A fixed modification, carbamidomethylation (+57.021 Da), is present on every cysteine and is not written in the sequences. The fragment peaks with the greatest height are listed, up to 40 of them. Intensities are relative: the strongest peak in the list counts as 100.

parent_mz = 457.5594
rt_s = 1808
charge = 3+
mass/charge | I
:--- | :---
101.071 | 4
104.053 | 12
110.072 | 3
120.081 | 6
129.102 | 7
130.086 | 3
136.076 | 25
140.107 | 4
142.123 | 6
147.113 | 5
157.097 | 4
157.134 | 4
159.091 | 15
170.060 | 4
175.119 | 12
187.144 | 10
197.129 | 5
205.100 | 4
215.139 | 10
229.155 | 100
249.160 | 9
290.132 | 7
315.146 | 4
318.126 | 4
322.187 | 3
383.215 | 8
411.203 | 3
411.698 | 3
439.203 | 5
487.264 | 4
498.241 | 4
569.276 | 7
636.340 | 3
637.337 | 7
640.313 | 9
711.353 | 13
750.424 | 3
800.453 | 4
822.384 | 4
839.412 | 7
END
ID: LTMWQAAADAHR 0.99
Chemical formula: C59H91N19O17S
Protein match: Lipoprotein (MXAN_6709, Q1CXP7)
Protein positions: 159-170
Species: Myxococcus xanthus
Order taken from the database: L1-T2, M3-W4, A10-H11
Peak assignments: 159.091 immonium W, 711.353 y7, 104.053 immonium M, 175.119 y1, 215.139 b2, 187.144 a2, 640.313 y6, 383.215 y3, 569.276 y5, 839.412 y8, 197.129 b2-H2O, 498.241 y4, 822.384 y8-NH3, 101.071 immonium Q, 411.698 y8-NH3²⁺, 110.072 immonium H, 411.203 y8-H2O²⁺

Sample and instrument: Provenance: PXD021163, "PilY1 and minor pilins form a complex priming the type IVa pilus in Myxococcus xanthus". This one is from Myxococcus xanthus DK 1622. The study asks how PilY1 and four minor pilins contribute to type IVa pilus extension in Myxococcus xanthus. Label-free proteomics was used on whole-cell extracts of cells grown on CTT agar and on pull-downs of tagged PilY1.3 or PilW3 against tagged GFP controls, to find interaction partners within the pilus machine. Recorded for this sample: strain: DK1622 derivative. The proteins were cleaved with trypsin. The data come from Q Exactive.